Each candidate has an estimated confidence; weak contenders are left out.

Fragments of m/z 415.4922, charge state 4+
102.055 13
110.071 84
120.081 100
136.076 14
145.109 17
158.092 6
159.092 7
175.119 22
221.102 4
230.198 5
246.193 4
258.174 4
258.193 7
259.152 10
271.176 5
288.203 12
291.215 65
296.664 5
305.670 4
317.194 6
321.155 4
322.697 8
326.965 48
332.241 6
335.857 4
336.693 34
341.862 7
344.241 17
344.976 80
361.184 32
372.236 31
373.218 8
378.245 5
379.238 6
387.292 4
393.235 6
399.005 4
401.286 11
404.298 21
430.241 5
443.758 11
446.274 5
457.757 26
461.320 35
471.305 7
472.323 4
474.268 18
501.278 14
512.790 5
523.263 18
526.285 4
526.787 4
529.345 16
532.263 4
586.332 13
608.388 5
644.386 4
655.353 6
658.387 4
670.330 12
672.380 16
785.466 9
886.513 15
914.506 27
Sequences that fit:
1) [iTRAQ4plex]-IREEIEHFGIK[iTRAQ4plex] (0.99)
Modifications: an iTRAQ 4-plex tag on the N-terminus and an iTRAQ 4-plex tag on K11
Mass error: +0.1 ppm
Explained intensity: 49%
Bonds covered: 8 of 10
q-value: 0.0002
Protein's organism: Mus musculus
Neutral mass: 1657.940 Da
Stretches of unproven order: R2-E4
Peak annotations:
102.055: immonium E
110.071: immonium H
120.081: immonium F
145.109: whole tag
230.198: a1
258.193: b1
291.215: y1
336.693: b4²⁺
393.235: b5²⁺
404.298: y2
457.757: b6²⁺
461.320: y3
526.285: b7²⁺
526.787: b7²⁺ M+1
608.388: y4
644.386: a4
655.353: b4-NH3
672.380: b4
785.466: b5
886.513: a6
914.506: b6

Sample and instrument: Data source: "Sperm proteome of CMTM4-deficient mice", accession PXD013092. The material is from Mus musculus. Recorded for this sample: material: sperm; itraq mix: Cmtm4 knockout and wild type. Proteolysis was carried out with trypsin. Instrument = Q Exactive.